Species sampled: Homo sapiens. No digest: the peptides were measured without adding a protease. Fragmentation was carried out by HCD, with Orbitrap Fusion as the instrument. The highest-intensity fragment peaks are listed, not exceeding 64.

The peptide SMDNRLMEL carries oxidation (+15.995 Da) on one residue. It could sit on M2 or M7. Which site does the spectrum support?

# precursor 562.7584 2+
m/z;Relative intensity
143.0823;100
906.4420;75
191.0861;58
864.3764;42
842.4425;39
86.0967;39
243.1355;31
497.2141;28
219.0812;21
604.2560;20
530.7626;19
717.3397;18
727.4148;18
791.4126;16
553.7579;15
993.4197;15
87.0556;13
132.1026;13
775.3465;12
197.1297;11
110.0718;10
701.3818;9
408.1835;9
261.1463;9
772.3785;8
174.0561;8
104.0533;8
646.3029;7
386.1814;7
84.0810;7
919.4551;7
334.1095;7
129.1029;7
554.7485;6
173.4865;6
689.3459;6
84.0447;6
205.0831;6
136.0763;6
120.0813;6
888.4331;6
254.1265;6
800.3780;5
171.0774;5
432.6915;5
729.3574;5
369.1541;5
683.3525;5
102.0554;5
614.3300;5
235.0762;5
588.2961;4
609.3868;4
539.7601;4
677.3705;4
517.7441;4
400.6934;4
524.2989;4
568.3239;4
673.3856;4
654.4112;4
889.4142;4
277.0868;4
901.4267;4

The modification is assigned to M7: SMDNRLM(ox)EL. The ion evidence from b2 at 219.0812, b5 at 604.2560 and y7 at 906.4420 matches a modified M7 and not a modification on M2.

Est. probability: 0.99
Ions assigned:
84.04: Imm-E-H2O
86.10: Imm-L/I
87.06: Imm-N
102.06: Imm-E
104.05: Imm-M
132.10: y1
191.09: a2
219.08: b2
243.14: y2-H2O
261.15: y2
277.09: int. M(ox)E
334.11: b3
386.18: int. DNR
408.18: y3
432.69: b7++
497.21: b8++
530.76: prec-CH4SO++
553.76: prec-H2O++
604.26: b5
677.37: y5
689.35: a6
717.34: b6
727.41: y6-CH4SO
791.41: y6
800.38: b7-CH4SO
842.44: y7-CH4SO
864.38: b7
888.43: y7-H2O
889.41: y7-NH3
906.44: y7
993.42: b8